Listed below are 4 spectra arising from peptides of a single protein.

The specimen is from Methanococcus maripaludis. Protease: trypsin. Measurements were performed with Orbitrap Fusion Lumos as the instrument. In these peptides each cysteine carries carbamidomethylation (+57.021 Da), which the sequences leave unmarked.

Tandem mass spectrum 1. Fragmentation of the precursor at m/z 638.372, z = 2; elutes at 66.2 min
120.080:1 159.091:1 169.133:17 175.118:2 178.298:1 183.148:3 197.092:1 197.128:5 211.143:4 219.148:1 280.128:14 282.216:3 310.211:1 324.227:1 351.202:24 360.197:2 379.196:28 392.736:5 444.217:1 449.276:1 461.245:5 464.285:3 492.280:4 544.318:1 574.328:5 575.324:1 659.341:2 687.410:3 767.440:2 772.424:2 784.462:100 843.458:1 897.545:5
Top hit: [Gln->pyro-Glu]-QAPVIPLITGQR - confident, 99%
Peak identities:
169.133	internal-PV-CO
175.118	y(1)
183.148	internal-IP-CO
197.128	internal-PV
211.143	internal-IP
280.128	b(3)
310.211	internal-PVI
324.227	internal-IPL
351.202	a(4)
360.197	y(3)
379.196	b(4)
392.736	y(7)++
444.217	y(4)-NH3
449.276	y(8)++
461.245	y(4)
464.285	a(5)
492.280	b(5)
574.328	y(5)
687.410	y(6)
767.440	y(7)-NH3
784.462	y(7)
897.545	y(8)

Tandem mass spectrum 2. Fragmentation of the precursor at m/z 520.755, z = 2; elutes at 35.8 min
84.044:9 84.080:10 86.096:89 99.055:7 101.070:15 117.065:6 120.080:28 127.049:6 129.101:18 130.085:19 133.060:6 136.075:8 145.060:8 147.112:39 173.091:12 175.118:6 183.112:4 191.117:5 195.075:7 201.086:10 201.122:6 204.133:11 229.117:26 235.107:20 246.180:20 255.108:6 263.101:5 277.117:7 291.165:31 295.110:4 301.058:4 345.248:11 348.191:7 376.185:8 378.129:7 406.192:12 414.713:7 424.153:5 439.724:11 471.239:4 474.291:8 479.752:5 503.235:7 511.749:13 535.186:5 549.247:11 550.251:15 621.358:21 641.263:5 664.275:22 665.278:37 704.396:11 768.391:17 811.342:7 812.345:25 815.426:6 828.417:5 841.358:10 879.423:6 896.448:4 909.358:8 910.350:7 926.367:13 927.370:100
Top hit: GSQM[Oxidation]FEVVK - confident, 99%
Peak identities:
84.044	imm(E-H2O)
84.080	imm(K-NH3)
101.070	imm(Q)
117.065	a(2)
120.080	imm(F)
127.049	b(2)-H2O
129.101	y(1)-H2O
130.085	y(1)-NH3
145.060	b(2)
147.112	y(1)
246.180	y(2)
255.108	b(3)-H2O
345.248	y(3)
376.185	y(6)-NH3++
424.153	internal-M[Oxidation]FE
439.724	y(7)-H2O++
474.291	y(4)
511.749	precursor-H2O++
621.358	y(5)
704.396	y(6)-CH4SO
768.391	y(6)
879.423	y(7)-NH3
896.448	y(7)

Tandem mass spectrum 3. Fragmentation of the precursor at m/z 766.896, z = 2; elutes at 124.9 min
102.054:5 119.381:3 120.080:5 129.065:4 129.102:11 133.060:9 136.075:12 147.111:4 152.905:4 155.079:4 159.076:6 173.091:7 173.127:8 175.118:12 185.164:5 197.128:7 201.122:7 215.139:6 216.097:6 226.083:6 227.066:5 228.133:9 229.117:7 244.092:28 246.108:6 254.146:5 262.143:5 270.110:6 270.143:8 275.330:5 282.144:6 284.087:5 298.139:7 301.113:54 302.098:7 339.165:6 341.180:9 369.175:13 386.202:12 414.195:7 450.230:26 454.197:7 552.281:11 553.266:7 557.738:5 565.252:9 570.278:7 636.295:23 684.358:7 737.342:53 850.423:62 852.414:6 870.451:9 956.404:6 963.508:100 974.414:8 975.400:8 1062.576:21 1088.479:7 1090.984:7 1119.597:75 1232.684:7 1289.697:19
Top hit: DQGLGVLLTADSTSR - confident, 99%
Peak identities:
155.079	internal-TA-H2O
173.091	internal-TA
175.118	y(1)
197.128	internal-LT-H2O
215.139	internal-LT
216.097	a(2)
226.083	b(2)-H2O
227.066	b(2)-NH3
228.133	internal-GLG
244.092	b(2)
284.087	b(3)-NH3
301.113	b(3)
369.175	y(7)++
386.202	a(4)
414.195	b(4)
450.230	y(4)
454.197	b(5)-NH3
552.281	b(6)-H2O
553.266	b(6)-NH3
565.252	y(5)
570.278	b(6)
636.295	y(6)
737.342	y(7)
850.423	y(8)
963.508	y(9)
1062.576	y(10)
1119.597	y(11)
1232.684	y(12)
1289.697	y(13)

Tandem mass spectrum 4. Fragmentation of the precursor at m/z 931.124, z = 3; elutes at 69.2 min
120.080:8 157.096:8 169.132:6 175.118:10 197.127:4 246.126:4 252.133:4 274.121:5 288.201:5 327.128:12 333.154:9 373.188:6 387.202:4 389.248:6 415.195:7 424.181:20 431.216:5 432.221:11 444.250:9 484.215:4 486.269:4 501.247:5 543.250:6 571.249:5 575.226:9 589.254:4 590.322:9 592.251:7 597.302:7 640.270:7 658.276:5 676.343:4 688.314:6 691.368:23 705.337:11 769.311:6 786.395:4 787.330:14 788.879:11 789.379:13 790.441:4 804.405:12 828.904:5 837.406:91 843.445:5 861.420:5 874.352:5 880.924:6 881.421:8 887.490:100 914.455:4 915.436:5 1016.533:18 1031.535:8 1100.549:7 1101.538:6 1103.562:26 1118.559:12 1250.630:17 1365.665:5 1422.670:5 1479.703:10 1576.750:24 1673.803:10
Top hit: QGFVCIVGAVSPPGGDFSEPVTSNTLR - confident, 99%
Peak identities:
120.080	imm(F)
157.096	internal-VG
169.132	internal-PV-CO
175.118	y(1)
197.127	internal-PV
246.126	internal-CI-CO
252.133	internal-PPG
274.121	internal-CI
288.201	y(2)
327.128	internal-PGGD
333.154	b(3)
373.188	internal-VCI
389.248	y(3)
415.195	b(4)-NH3
424.181	internal-PPGGD
432.221	b(4)
444.250	y(8)++
486.269	y(4)-NH3
571.249	internal-PPGGDF
575.226	b(5)-NH3
590.322	y(5)
592.251	b(5)
688.314	b(6)-NH3
691.368	y(6)
705.337	b(6)
786.395	b(7)-H2O
788.879	y(15)++
789.379	y(15)++ isotope
790.441	y(7)
804.405	b(7)
837.406	y(16)++
861.420	b(8)
880.924	y(17)++
881.421	y(17)++ isotope
887.490	y(8)
914.455	b(9)-H2O
915.436	b(9)-NH3
1016.533	y(9)
1031.535	b(10)
1100.549	y(22)++
1101.538	b(11)-NH3
1103.562	y(10)
1118.559	b(11)
1250.630	y(11)
1365.665	y(12)
1422.670	y(13)
1479.703	y(14)
1576.750	y(15)
1673.803	y(16)

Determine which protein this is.
A-type ATP synthase subunit A (atpA, Q6LYE7).

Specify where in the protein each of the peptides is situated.
GSQMFEVVK (21-29), QAPVIPLITGQR (203-214), DQGLGVLLTADSTSR (319-333), QGFVCIVGAVSPPGGDFSEPVTSNTLR (381-407).

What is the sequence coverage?
Coverage 11% (63/586 residues).